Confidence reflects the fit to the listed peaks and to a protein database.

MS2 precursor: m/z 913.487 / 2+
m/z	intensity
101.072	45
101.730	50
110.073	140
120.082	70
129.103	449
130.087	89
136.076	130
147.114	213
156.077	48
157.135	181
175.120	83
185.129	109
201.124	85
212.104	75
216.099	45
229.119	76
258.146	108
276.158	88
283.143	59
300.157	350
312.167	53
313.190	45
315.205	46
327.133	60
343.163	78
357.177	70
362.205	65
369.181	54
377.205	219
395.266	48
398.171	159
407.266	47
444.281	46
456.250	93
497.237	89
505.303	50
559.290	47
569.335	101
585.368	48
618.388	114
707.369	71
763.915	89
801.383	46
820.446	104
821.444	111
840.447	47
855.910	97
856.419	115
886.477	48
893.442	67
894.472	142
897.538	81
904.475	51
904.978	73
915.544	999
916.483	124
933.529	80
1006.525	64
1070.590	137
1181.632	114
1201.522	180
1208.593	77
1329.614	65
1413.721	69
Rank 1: AIDLSQQHLSDLKTEK 99%
Mods: none
Calculated mass: 1824.9581 Da
Share of listed intensity explained: 47%
Bond coverage: 11 of 15
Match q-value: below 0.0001
Protein's organism: Candida albicans
Order not shown by the fragments: A1-I2, S5-Q7, S10-D11
Fragment ions:
y1 147.11
y2 276.16
y3 377.21
y4 505.30
y5 618.39
y7 820.45
y8 933.53
y9 1070.59
y12 1413.72
y12^2 707.37
y13^2 763.92
y14^2 821.44
b2 185.13
b3 300.16
b8 893.44
b9 1006.53
b11 1208.59
b15^2 840.45
y1-18 129.10
y1-17 130.09
y2-18 258.15
y10-17 1181.63
a2 157.14
precursor-18^2 904.48
precursor-17^2 904.98
imm. Q 101.07
imm. H 110.07
Likely also present: DPNAVKPDEWDESAPR, charge 2, m/z 913.43; its peaks: y1 175.12, b3 327.13, b4 398.17, b5 497.24, y5 559.29, y10 1201.52, y11 1329.61

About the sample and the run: The sample was prepared from Candida albicans. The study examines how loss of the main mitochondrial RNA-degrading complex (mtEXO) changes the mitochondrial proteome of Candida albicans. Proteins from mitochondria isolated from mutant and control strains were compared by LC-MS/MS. Conditions of this sample: material: isolated mitochondria; extract: FASP trypsin digest. Enzymatic digestion was performed using trypsin. The instrument in this experiment was LTQ Orbitrap Elite; ions were fragmented by HCD.